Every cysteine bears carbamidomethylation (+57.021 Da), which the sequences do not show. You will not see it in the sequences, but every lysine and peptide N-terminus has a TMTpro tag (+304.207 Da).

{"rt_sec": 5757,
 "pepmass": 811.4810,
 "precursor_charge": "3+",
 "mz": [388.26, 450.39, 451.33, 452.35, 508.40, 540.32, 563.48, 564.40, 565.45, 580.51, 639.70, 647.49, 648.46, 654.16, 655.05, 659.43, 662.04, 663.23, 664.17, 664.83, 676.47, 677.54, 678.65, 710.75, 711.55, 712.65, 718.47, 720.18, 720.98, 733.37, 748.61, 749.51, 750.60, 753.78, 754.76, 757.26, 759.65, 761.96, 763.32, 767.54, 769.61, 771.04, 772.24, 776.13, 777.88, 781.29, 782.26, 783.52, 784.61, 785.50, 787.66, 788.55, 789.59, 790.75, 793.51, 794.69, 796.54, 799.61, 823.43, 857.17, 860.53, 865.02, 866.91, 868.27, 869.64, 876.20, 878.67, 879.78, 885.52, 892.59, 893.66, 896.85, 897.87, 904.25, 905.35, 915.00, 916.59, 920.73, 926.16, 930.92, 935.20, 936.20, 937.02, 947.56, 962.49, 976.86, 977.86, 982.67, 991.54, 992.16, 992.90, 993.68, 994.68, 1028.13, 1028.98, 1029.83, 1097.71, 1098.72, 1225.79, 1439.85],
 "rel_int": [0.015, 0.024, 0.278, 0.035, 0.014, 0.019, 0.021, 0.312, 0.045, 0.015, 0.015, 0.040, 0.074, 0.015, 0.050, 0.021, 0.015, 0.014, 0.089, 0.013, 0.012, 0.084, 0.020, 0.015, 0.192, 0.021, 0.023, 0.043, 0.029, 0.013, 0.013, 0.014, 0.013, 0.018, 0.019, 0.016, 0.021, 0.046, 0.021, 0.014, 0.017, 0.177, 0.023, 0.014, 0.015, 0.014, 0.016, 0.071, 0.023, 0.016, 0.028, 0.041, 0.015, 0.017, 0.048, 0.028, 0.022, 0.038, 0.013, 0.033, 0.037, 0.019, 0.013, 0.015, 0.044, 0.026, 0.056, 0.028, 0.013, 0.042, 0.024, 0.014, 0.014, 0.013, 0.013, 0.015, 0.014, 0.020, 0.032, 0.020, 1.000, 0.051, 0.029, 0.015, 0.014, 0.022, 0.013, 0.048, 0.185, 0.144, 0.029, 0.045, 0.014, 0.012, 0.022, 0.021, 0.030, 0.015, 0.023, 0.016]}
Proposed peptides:
#1 TYTVNTLQTLTSQLLK 99%
Mods: only the fixed ones | Calculated mass: 2431.4183 Da | Explained intensity: 59% | Bonds covered: 8 of 15 | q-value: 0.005 | From protein: Conserved oligomeric Golgi complex subunit 3 (COG3, Q96JB2) | Taxon: Homo sapiens
Assignments: y1 at 451.33, y1 iso1 at 452.35, y2 at 564.40, y2 iso1 at 565.45, b9^2+ at 664.17, y3 at 677.54, y3 iso1 at 678.65, b10-18^2+ at 711.55, b11-18^2+ at 761.96, b11^2+ at 771.04, y4-17 at 788.55, y4-17 iso1 at 789.59, b13^2+ at 878.67, y5 at 892.59, y5 iso1 at 893.66, b14^2+ at 935.20, b15^2+ at 991.54, y6 at 993.68, y6 iso1 at 994.68, b7 at 1097.71, b7 iso1 at 1098.72, b8 at 1225.79

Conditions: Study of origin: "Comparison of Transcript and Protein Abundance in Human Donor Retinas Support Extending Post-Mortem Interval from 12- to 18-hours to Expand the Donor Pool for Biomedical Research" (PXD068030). Species: Homo sapiens. The sample: material: retina (macular punch inferior to fovea); mixed in multiplex: post-mortem interval 12 h and 18 h, 7 donors; fraction: high pH fraction 40% acetonitrile. Digestion of the proteins employed trypsin. Acquisition details: instrument Orbitrap Eclipse, fragmentation CID. Low-resolution MS/MS; allow 0.5 m/z on fragment masses.